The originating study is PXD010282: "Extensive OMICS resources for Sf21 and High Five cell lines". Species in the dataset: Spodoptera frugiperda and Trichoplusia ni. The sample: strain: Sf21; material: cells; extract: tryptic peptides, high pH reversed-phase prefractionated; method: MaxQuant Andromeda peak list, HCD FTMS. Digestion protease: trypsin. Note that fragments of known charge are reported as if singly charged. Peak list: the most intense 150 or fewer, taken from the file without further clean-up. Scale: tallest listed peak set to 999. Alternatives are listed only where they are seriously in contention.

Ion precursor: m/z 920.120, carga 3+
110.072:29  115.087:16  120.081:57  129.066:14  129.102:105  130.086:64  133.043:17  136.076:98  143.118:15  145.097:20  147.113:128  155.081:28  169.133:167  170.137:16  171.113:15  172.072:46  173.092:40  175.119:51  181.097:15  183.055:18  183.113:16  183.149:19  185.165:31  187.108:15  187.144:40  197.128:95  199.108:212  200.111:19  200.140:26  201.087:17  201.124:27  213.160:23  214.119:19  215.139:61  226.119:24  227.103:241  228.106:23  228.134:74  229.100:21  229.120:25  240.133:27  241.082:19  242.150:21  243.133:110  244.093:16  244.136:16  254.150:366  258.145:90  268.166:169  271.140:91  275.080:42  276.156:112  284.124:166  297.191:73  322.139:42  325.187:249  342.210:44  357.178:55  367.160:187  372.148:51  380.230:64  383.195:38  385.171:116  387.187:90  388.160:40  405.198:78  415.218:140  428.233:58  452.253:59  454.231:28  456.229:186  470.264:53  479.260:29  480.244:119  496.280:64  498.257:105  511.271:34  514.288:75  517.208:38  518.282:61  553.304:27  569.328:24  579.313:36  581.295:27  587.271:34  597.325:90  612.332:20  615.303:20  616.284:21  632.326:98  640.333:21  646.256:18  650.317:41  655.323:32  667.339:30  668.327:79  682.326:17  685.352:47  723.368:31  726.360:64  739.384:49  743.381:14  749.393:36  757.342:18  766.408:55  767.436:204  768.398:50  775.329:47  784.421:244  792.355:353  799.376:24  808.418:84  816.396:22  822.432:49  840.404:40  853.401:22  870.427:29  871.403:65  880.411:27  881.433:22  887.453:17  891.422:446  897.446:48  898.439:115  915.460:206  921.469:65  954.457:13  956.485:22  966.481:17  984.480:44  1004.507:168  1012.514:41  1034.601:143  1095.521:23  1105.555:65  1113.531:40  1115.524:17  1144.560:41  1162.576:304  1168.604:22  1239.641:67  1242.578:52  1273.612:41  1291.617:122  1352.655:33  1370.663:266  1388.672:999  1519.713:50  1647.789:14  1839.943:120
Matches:
- ATLEVGNVMPVGAMPEGTIVC(cam)NLEEK: 0.99
Modifications: carbamidomethylation on C21; Molecular formula: C117H196N30O40S3; Share of listed intensity explained: 69%; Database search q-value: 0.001; Source protein: Large ribosomal subunit protein uL2 (RpL8, Q95V39); Species: Spodoptera frugiperda; Residues whose order the peaks leave open: A1-T2, L3-E4, G6-N7, V11-G12
Interpreted peaks: [(129.066, "GA internal"), (129.102, "y1-H2O"), (130.086, "y1-NH3"), (133.043, "immonium C(cam)"), (145.097, "a2"), (147.113, "y1"), (155.081, "b2-H2O"), (169.133, "PV-CO internal"), (170.137, "PV-CO internal isotope"), (172.072, "GN internal"), (173.092, "b2"), (185.165, "IV-CO internal"), (187.144, "TL-CO internal"), (197.128, "PV internal"), (199.108, "PE-CO internal"), (200.111, "PE-CO internal isotope"), (200.140, "NL-CO internal"), (201.124, "EV-CO internal"), (213.160, "IV internal"), (214.119, "NV internal"), (215.139, "TL internal"), (227.103, "PE internal"), (228.106, "PE internal isotope"), (228.134, "NL internal"), (229.100, "MP internal"), (229.120, "EV internal"), (243.133, "LE internal"), (244.136, "LE internal isotope"), (254.150, "PVG internal"), (258.145, "y2-H2O"), (268.166, "b3-H2O"), (271.140, "VGN internal"), (275.080, "C(cam)N internal"), (276.156, "y2"), (284.124, "PEG internal"), (325.187, "PVGA internal"), (357.178, "NLE internal"), (385.171, "PEGT internal"), (387.187, "y3-H2O"), (405.198, "y3"), (415.218, "b4"), (456.229, "PVGAM internal"), (496.280, "b5-H2O"), (498.257, "PEGTI internal"), (514.288, "b5"), (517.208, "C(cam)NLE internal"), (518.282, "y4"), (553.304, "b6-H2O"), (597.325, "PEGTIV internal"), (615.303, "y5-NH3"), (632.326, "y5"), (667.339, "b7-H2O"), (668.327, "b7-NH3"), (685.352, "b7"), (766.408, "b8-H2O"), (775.329, "y6-NH3"), (784.421, "b8"), (792.355, "y6"), (891.422, "y7"), (897.446, "b9-H2O"), (898.439, "b9-NH3"), (915.460, "b9"), (1004.507, "y8"), (1012.514, "b10"), (1105.555, "y9"), (1144.560, "y10-H2O"), (1162.576, "y10"), (1168.604, "b12"), (1239.641, "b13"), (1273.612, "y11-H2O"), (1291.617, "y11"), (1388.672, "y12"), (1519.713, "y13")]